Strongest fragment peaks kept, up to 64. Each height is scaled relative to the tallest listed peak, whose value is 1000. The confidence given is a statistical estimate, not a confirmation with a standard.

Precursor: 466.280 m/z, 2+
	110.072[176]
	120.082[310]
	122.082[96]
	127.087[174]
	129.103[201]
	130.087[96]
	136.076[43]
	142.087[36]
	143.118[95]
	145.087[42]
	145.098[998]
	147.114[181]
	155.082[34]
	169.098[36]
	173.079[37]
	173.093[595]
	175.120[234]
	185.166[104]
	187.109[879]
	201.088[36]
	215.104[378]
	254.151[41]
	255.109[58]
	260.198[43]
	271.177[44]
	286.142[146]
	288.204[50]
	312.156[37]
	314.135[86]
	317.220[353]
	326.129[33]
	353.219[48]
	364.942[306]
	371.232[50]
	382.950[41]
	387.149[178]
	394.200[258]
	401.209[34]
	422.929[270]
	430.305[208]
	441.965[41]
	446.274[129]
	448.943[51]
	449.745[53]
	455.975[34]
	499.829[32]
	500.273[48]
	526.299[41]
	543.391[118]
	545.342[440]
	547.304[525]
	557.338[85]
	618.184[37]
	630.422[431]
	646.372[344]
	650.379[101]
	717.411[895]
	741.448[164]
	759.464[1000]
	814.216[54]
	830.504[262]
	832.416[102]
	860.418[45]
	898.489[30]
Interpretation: TAESLIGLK, 99%
Mods: none; Chemical formula: C41H74N10O14; Monoisotopic mass: 930.5386 Da; Explained intensity: 39%; From protein: Coatomer subunit delta (ARCN1, P48444)
Interpreted peaks:
y1-H2O 129.10
y1-NH3 130.09
a2 145.10
y1 147.11
b2-H2O 155.08
b2 173.09
y2 260.20
y3 317.22
y7-H2O^2 371.23
y4 430.31
y5 543.39
y6 630.42
y7-H2O 741.45
y7 759.46
y8 830.50

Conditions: The biological source of the sample is Homo sapiens. Fragmented by HCD.